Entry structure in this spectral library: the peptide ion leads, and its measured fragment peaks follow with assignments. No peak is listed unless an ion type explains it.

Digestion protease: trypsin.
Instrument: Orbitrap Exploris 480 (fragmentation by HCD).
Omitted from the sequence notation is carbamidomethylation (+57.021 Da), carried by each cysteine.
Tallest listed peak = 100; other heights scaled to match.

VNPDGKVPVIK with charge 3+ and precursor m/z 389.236
129.102 48 y1-H2O
130.086 19 y1-NH3
147.113 40 y1
185.091 8 internal-PD-CO
186.123 22 a2
197.092 25 b2-NH3
212.103 8 internal-NP
213.086 17 internal-PD
214.118 32 b2
228.662 13 y4++
260.196 17 y2
370.755 19 y7++
398.203 11 internal-PDGK
428.267 14 y8++
456.317 43 y4
476.794 100 y9++
497.274 20 internal-PDGKV
525.304 10 y10-NH3++
533.816 23 y10++
555.386 15 y5
740.501 22 y7
855.531 19 y8
Conf.: 99%

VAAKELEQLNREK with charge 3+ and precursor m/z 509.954
101.071 23 immonium Q
102.055 39 immonium E
129.102 55 y1-H2O
143.118 50 a2
171.113 42 b2
453.252 17 y11+++
476.931 43 y12+++
546.300 24 y4
579.808 26 y9++
643.856 30 y10++
659.386 21 y5
670.865 16 y11-NH3++
679.374 100 y11++
714.893 99 y12++
787.442 18 y6
Conf.: 99%

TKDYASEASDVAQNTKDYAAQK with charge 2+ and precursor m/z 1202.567
129.102 18 y1-H2O
275.170 18 y2
346.209 29 y3
417.245 26 y4
579.277 23 b5
580.306 44 y5
695.336 22 y6
795.349 22 b7
866.386 24 b8
1038.521 18 y9
1039.526 19 y9 iso1
1068.447 30 b10
1069.450 30 b10 iso1
1166.582 14 y10
1194.064 100 prec-NH3++
1237.620 32 y11
1336.679 21 y12
1337.686 32 y12 iso1
1538.725 17 y14
1825.847 31 y17
1826.843 43 y17 iso1
Conf.: 99%